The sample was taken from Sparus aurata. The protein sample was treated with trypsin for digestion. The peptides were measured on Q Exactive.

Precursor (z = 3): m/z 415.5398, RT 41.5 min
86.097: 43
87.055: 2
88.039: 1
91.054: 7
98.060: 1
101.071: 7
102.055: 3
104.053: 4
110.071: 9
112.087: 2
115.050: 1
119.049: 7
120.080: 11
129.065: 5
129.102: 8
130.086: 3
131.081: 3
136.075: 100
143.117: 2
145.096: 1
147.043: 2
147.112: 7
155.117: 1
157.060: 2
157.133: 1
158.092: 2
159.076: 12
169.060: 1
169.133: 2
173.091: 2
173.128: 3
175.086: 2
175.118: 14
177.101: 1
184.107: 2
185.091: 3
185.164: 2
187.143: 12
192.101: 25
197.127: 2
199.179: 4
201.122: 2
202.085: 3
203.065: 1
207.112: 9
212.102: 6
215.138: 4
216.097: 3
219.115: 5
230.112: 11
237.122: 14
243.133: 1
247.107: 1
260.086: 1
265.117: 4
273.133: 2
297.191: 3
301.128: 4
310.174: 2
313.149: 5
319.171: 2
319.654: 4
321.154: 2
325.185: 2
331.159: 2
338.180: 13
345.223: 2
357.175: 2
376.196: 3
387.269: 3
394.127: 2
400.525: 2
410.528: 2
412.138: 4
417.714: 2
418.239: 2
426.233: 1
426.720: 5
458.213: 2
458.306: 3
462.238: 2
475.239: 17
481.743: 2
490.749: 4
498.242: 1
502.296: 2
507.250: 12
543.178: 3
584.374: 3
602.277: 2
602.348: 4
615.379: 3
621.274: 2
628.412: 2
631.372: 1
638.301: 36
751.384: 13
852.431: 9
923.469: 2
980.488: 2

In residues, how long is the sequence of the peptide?
Peptide length = 10 residues.

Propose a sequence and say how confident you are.
YTGATIYHYR
Confidence: very high

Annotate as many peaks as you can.
136.075: Y immonium
86.097: L/I immonium
638.301: y4
475.239: y3
237.122: a2
175.118: y1
751.384: y5
338.180: y2
187.143: int. TI-CO
159.076: int. TG
230.112: int. TGA
852.431: y6
110.071: H immonium
101.071: int. GA-CO
212.102: int. TGA-H2O
426.720: y6^2
129.065: int. GA
301.128: int. YH
319.654: y4^2
265.117: b2
215.138: int. TI
490.749: y8^2
131.081: int. TG-CO
376.196: y5^2
458.213: y3-NH3
923.469: y7
173.091: int. AT
331.159: int. TGAT
621.274: y4-NH3
462.238: y7^2
112.087: R-NH3 immonium
158.092: y1-NH3
197.127: int. TI-H2O
321.154: y2-NH3
417.714: y6-H2O^2
980.488: y8
481.743: y8-H2O^2
273.133: int. YH-CO
247.107: b2-H2O
145.096: int. AT-CO

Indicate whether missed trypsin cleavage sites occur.
It has none.

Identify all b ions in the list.
b2.

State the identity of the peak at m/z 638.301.
mz=638.301; ion=y4; description=the last 4 residues (YHYR), charge 1+